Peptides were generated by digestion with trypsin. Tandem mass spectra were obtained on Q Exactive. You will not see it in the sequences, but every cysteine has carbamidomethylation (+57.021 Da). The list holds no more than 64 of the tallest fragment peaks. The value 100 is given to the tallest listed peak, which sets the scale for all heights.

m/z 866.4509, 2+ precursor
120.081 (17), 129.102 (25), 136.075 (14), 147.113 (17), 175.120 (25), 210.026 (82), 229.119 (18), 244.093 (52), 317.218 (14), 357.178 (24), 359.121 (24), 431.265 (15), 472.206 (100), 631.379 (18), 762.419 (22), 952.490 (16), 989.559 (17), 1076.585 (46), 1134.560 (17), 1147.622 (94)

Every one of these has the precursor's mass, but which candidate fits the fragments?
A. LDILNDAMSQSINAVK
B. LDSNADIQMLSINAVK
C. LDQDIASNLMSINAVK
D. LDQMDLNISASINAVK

C, LDQDIASNLMSINAVK.

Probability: 0.99
Fragment assignments: y1-18 129.102, y1 147.113, b2 229.119, internal DQ 244.093, y3 317.218, b3 357.178, internal DQD 359.121, y4 431.265, b4 472.206, y6 631.379, y7 762.419, b9-18 952.490, y9 989.559, y10 1076.585, y11 1147.622